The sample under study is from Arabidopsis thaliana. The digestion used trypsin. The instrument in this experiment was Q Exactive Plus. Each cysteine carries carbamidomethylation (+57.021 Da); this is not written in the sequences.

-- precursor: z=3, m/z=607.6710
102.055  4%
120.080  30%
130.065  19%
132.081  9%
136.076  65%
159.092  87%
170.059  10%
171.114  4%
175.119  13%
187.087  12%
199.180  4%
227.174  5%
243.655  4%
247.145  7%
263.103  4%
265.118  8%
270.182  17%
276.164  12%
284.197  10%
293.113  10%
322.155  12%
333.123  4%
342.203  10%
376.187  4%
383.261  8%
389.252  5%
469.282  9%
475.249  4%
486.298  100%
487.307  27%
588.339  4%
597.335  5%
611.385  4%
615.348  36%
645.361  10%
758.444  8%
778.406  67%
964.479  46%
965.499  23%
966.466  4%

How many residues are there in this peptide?
Peptide length = 15 residues.

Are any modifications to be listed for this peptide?
No, there is none to report.

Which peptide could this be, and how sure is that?
VGILLDFVWYEPLTR
Probability: 0.99

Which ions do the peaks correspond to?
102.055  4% [imm(E)]
120.080  30% [imm(F)]
130.065  19% [unassigned]
132.081  9% [unassigned]
136.076  65% [imm(Y)]
159.092  87% [imm(W)]
170.059  10% [unassigned]
171.114  4% [GI internal]
175.119  13% [y1+]
187.087  12% [unassigned]
199.180  4% [IL-CO internal]
227.174  5% [IL internal]
243.655  4% [y4++]
247.145  7% [FV internal]
263.103  4% [DF internal]
265.118  8% [YE-CO internal]
270.182  17% [b3+]
276.164  12% [y2+]
284.197  10% [GIL internal]
293.113  10% [YE internal]
322.155  12% [unassigned]
333.123  4% [unassigned]
342.203  10% [LLD internal]
376.187  4% [LDF internal]
383.261  8% [b4+]
389.252  5% [y3+]
469.282  9% [y4-NH3+]
475.249  4% [unassigned]
486.298  100% [y4+]
487.307  27% [unassigned]
588.339  4% [unassigned]
597.335  5% [y5-H2O+]
611.385  4% [b6+]
615.348  36% [y5+]
645.361  10% [unassigned]
758.444  8% [b7+]
778.406  67% [y6+]
964.479  46% [y7+]
965.499  23% [unassigned]
966.466  4% [unassigned]

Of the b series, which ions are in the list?
b3, b4, b6 and b7.

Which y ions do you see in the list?
y1, y2, y3, y4, y5, y6 and y7.

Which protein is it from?
Beta-glucosidase 44 (BGLU44, Q9LV33), residues 270 to 284; number of other genes with the same peptide: 4.